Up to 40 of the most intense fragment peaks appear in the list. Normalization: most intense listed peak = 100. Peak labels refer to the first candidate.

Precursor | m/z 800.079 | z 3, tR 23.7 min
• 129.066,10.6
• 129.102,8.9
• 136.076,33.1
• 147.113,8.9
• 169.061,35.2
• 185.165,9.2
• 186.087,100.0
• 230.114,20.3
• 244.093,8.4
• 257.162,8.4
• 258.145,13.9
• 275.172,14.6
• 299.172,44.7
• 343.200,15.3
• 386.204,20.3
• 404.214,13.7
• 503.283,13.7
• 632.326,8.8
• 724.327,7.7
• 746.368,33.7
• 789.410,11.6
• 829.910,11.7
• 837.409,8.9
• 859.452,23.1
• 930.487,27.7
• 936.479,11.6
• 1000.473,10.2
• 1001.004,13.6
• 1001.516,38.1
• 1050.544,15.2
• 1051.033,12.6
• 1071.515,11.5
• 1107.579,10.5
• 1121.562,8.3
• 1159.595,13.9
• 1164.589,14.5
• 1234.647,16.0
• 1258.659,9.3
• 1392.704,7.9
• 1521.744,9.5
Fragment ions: y1+ at 147.113, y2+ at 275.172, y3+ at 404.214, y4+ at 503.283, y5+ at 632.326, y6+ at 746.368, y7+ at 859.452, y8+ at 930.487, y10+ at 1164.589, y12+ at 1392.704, y13+ at 1521.744, y14++ at 829.910, y18++ at 1001.004, y19++ at 1050.544, b2+ at 186.087, b3+ at 299.172, b11+ at 1121.562, b12+ at 1234.647, y1-H2O+ at 129.102, y2-H2O+ at 257.162, y2-NH3+ at 258.145, y3-H2O+ at 386.204, b2-NH3+ at 169.061, int. NE at 244.093, imm Y at 136.076
Match: GQLVASAIHEDLYAAINEVEQK
Reliability: very high
Also possible: none close
Mods: none; Molecular formula: C105H168N28O36; Calculated monoisotopic mass: 2397.2176 Da; Intensity explained: 72%; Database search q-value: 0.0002; Source protein: Sigma-54 modulation protein, putative (VC_0706, Q9KU23); Taxon: Vibrio cholerae
Likely interfering peptide: TQLVEQIAANADISK (2+, m/z 800.93): b2+ at 230.114, b3+ at 343.200, y8+ at 789.410, y11+ at 1159.595, y12+ at 1258.659

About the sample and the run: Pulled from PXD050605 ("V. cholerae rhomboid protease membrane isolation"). Origin (species): Vibrio cholerae O1 biovar El Tor str. N16961. Recorded for this sample: strain: N16961; material: membrane fraction; fraction: gel band 10. The protease here was trypsin. Instrument | Orbitrap Fusion Lumos.